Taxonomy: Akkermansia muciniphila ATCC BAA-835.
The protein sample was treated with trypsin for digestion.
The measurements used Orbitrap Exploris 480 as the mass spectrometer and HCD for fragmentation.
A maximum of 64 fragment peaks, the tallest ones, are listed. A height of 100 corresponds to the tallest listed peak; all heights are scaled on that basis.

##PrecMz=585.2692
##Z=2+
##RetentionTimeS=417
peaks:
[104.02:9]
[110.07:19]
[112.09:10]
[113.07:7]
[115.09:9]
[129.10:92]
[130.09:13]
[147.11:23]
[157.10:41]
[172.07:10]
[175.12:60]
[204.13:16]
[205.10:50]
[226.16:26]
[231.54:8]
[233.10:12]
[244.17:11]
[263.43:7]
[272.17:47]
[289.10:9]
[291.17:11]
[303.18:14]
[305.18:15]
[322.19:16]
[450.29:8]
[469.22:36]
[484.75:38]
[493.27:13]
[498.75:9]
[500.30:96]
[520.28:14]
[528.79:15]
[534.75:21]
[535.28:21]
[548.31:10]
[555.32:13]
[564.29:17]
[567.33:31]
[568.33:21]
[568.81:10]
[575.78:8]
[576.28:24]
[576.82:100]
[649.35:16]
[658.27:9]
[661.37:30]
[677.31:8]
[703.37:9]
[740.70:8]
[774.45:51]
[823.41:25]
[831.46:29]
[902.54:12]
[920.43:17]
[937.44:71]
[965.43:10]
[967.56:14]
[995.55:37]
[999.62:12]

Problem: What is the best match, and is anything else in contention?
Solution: TMNC(+71.04)TDKTGK (good, 90%)

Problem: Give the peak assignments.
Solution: 129.10 (y1-H2O); 130.09 (y1-NH3); 147.11 (y1); 204.13 (y2); 205.10 (a2); 233.10 (b2); 305.18 (y3); 469.22 (y8++); 534.75 (y9++); 548.31 (y5); 649.35 (y6); 823.41 (y7); 920.43 (y8-NH3); 937.44 (y8)